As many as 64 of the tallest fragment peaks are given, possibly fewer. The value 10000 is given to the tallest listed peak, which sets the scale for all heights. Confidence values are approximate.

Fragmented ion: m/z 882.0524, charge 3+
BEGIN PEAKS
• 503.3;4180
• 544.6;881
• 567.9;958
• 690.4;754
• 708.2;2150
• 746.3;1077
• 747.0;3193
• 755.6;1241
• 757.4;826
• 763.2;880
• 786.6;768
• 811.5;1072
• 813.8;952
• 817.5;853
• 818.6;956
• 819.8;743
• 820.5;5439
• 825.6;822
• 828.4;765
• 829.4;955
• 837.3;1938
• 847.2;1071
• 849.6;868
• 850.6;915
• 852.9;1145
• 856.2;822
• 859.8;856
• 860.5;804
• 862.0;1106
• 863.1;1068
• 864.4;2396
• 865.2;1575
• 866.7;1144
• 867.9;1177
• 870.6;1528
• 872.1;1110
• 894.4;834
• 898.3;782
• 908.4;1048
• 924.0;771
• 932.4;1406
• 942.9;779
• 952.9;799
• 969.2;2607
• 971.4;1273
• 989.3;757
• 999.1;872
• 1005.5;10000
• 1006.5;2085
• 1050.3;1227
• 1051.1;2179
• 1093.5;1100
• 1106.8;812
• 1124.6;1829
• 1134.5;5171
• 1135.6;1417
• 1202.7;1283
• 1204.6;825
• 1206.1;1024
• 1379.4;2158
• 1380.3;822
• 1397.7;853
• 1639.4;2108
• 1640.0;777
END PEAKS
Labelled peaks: y(7)+ at 908.4; y(8)+ at 1005.5; y(8)++ at 503.3; y(9)+ at 1134.5; y(9)++ at 567.9; y(14)++ at 818.6; y(17)++ at 1050.3; b(7)+ at 708.2; b(8)+ at 894.4; b(13)+ at 1397.7; b(15)++ at 820.5; b(21)++ at 1206.1; b(14)-H2O++ at 747.0; b(15)-H2O++ at 811.5; y(16)++ or b(18)++ at 969.2; b(20)++ or b(10)+ at 1124.6; y(8)+ M+1 at 1006.5; y(9)+ M+1 at 1135.6
Possible identities:
#1 TASGDLYWDDGESIEPSNYFYSK - confident, 99%
Mods: none; Theoretical neutral mass: 2643.1289 Da; Precursor mass error: +2.4 ppm; Share of listed intensity explained: 48%; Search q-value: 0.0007; Residues the ladder does not order: T1-L6, D10-S13, S17-Y21, S22-K23

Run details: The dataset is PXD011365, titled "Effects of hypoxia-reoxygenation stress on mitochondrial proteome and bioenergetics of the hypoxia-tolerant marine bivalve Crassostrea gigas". Origin (species): Magallana gigas. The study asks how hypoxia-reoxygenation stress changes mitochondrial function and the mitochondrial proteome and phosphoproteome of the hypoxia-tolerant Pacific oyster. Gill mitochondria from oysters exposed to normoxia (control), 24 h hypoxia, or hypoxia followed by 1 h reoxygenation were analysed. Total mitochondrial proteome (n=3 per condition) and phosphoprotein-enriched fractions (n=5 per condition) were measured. Sample conditions: material: gill mitochondria. Digested with trypsin. The technique used to fragment the peptides was CID. Fragment tolerance: 0.5 m/z.